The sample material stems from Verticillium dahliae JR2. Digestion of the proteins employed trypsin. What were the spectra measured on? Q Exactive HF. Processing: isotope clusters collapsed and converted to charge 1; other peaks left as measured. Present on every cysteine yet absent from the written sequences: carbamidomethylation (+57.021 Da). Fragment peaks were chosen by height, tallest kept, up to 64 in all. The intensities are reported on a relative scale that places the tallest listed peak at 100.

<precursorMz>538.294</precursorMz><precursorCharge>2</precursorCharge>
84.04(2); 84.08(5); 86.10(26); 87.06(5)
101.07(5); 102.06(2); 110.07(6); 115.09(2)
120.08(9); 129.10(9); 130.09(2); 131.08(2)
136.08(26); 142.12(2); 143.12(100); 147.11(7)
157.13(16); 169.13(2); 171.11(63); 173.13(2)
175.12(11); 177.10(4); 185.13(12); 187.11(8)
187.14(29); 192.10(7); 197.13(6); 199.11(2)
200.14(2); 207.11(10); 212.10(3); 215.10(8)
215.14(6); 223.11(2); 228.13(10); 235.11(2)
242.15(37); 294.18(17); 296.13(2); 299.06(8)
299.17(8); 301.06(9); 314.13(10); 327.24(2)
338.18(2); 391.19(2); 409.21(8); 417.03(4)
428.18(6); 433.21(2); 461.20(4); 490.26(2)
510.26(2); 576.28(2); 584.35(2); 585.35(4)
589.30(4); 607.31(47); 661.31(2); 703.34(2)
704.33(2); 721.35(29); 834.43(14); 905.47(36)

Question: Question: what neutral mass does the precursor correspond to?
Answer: The calculation (m/z − 1.00728) × 2 returns 1074.573 Da.

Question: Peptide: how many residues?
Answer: A total of 10 residues.

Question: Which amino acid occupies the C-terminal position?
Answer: The residue is lysine (K).

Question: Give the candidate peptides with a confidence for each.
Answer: AVALNPTDFK (prob. 0.99)

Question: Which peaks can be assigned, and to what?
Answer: a2 143.12, b2 171.11, y5 607.31, b3 242.15, y8 905.47, y6 721.35, immonium L/I 86.10, y2 294.18, AL-CO internal 157.13, y7 834.43, AL internal 185.13, PTD internal 314.13, LN internal 228.13, y1-H2O 129.10, immonium F 120.08, y3 409.21, ALN internal 299.17, y1 147.11, NPTD internal 428.18, immonium K-NH3 84.08, immonium N 87.06, PTDF internal 461.20, y5-H2O 589.30, NP internal 212.10, y1-NH3 130.09, y6-NH3 704.33, PTD-H2O internal 296.13, y4 510.26, PT internal 199.11, y6-H2O 703.34, LN-CO internal 200.14, y3-H2O 391.19

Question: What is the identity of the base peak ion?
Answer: m/z 143.12 = a2; the first 2 residues (AV), charge 1+, minus CO.

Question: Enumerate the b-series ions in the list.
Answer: b2 and b3.